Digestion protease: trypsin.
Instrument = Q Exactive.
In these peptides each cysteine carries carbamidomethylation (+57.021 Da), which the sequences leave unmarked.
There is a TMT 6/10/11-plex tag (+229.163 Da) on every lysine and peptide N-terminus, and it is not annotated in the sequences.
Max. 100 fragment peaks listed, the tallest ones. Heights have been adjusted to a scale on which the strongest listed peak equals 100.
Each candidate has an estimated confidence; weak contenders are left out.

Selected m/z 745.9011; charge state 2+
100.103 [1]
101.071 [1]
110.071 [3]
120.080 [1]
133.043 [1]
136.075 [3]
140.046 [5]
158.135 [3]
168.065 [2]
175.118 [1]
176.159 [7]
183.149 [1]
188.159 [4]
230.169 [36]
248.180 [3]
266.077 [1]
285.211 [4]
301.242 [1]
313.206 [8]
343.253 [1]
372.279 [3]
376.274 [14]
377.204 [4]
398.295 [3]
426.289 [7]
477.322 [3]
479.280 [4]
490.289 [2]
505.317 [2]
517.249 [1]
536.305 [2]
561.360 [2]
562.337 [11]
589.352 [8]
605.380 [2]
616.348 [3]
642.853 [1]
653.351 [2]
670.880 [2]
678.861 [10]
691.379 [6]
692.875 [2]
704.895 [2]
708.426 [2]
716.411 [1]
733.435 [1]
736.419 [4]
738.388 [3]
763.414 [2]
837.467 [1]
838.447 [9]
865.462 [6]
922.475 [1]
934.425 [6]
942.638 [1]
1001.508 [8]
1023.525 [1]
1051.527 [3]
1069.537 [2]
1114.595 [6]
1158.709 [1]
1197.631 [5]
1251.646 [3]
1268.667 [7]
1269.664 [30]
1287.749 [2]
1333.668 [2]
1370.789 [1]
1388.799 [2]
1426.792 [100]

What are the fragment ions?
y1 at 376.274 | y2 at 505.317 | y3 at 562.337 | y4 at 691.379 | y5 at 838.447 | y6 at 1001.508 | y7 at 1114.595 | b1 at 377.204 | b2 at 490.289 | b3 at 653.351 | b2-CH4SO at 426.289 | b3-CH4SO at 589.352 | b4-CH4SO at 736.419 | b5-CH4SO at 865.462 | b7-CH4SO at 1051.527 | F immonium at 120.080 | Y immonium at 136.075 | intact tag at 230.169

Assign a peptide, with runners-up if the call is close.
M(+15.99)LYFEGEK
Chance of being right: 0.99

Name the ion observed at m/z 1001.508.
The identity of the m/z 1001.508 peak is y6: the last 6 residues (YFEGEK), charge 1+.

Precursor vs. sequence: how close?
m/z calculated: 745.9019. Resulting error: -1.1 ppm.